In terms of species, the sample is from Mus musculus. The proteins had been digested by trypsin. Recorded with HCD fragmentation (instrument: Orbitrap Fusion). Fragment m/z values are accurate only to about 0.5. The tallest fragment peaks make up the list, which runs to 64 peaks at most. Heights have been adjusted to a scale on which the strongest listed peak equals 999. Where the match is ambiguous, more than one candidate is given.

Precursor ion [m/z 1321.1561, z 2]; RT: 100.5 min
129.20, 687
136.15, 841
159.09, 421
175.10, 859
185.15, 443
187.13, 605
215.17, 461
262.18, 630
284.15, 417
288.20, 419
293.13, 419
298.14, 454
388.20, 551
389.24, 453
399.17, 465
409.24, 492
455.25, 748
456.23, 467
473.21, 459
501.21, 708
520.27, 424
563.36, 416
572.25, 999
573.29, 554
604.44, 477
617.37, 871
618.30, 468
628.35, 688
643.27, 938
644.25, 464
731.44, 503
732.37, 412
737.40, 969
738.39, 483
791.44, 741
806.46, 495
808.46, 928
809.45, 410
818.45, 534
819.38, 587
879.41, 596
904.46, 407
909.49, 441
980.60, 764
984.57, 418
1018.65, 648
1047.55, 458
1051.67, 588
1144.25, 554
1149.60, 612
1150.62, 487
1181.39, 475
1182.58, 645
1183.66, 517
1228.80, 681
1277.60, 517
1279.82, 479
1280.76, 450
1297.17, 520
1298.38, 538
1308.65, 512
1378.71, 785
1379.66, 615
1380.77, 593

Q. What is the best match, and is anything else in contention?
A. FNFSQLASPTAVTQMSLSNPTMLR
Estimated probability: 99%

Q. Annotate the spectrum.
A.
175.10  y1
288.20  y2
520.27  y4
617.37  y5
731.44  y6
818.45  y7
1018.65  y9
1149.60  y10
1277.60  y11
1378.71  y12
262.18  b2
409.24  b3
737.40  b6
808.46  b7
791.44  b7-17
618.30  y5 iso1
738.39  b6 iso1
809.45  b7 iso1
1150.62  y10 iso1
1379.66  y12 iso1

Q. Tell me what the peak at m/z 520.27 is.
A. The ion at m/z 520.27 is y4, corresponding to the last 4 residues (TMLR), charge 1+.

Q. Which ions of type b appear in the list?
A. b2, b3, b6 and b7.